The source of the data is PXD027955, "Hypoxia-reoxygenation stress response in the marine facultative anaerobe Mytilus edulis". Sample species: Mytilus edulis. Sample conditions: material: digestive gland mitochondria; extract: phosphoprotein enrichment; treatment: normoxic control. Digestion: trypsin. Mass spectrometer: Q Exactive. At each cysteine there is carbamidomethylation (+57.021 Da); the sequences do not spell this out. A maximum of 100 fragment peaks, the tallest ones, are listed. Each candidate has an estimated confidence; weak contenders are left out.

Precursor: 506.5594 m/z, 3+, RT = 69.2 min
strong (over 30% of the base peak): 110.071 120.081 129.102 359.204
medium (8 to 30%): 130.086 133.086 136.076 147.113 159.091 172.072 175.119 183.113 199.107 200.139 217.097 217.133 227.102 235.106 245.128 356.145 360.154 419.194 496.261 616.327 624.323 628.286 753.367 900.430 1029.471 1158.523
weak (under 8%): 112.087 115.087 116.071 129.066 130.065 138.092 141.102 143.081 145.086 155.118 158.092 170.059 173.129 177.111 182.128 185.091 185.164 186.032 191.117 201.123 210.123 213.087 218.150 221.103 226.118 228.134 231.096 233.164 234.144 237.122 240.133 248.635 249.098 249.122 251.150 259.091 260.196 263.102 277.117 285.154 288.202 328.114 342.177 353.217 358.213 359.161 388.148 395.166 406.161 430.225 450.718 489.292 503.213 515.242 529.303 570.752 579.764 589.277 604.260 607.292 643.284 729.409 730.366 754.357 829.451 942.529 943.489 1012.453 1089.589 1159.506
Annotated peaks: y1 (175.119), y3 (359.204), y4 (496.261), y4^2 (248.635), y5 (624.323), y6 (753.367), y7 (900.430), y7^2 (450.718), y8 (1029.471), y8^2 (515.242), y9 (1158.523), y9^2 (579.764), y10^2 (628.286), y10^3 (419.194), b2 (263.102), b3 (360.154), y1-NH3 (158.092), y2-NH3 (245.128), y3-NH3 (342.177), y5-NH3 (607.292), y8-NH3 (1012.453), y9-H2O^2 (570.752), a2 (235.106), PS internal (185.091), PE-CO internal (199.107), DP internal (213.087), PE internal (227.102), EE-CO internal (231.096), EF-CO internal (249.122), EE internal (259.091), EF internal (277.117), PEE internal (356.145), EEF-H2O internal (388.148), EQH internal (395.166), EEF internal (406.161), PEEF internal (503.213), immonium H (110.071), immonium R-NH3 (112.087), immonium F (120.081)
Ranked matches:
- FDPEEFEQHPSR | very strong, 99%
Chemical formula: C67H92N18O23
Error: -1.3 ppm
Backbone bonds with an ion: 9 of 11
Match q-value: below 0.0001
Protein match: AASS (MEDL_1587, A0A8S3PRE3)
Protein positions: 287-298
Species: Mytilus edulis
Neutral mass: 1516.656 Da